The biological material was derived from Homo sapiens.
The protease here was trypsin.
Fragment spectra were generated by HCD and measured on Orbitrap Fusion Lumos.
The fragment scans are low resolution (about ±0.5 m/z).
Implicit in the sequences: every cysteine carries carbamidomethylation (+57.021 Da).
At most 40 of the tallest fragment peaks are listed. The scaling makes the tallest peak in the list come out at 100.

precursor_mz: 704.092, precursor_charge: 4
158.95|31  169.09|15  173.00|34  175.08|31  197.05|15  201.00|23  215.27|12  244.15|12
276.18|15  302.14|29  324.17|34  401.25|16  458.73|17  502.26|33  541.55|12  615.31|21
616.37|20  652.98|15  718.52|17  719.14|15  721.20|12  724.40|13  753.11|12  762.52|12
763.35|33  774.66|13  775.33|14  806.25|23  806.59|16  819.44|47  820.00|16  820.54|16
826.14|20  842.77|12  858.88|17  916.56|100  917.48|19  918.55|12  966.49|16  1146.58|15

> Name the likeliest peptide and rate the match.
WHSDRATYEKECGNYPGFLTILR
Match confidence: almost certain
Could also be: none in contention

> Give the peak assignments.
158.95 [Imm-W] | 175.08 [y1] | 324.17 [b2] | 401.25 [y3] | 458.73 [y8^2+] | 502.26 [y4] | 615.31 [y5] | 762.52 [y6] | 763.35 [y19^3+] | 819.44 [y7] | 842.77 [b21^3+] | 858.88 [b14-H2O^2+] | 916.56 [y8] | 917.48 [y8 M+1] | 1146.58 [b9]

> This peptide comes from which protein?
THO complex subunit 2 (THOC2, Q8NI27), residues 1053 to 1075.

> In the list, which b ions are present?
b2, b9 and b21.

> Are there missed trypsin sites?
n = 2; after R5 and K10.

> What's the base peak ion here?
m/z 916.56: y8, the last 8 residues (PGFLTILR), charge 1+.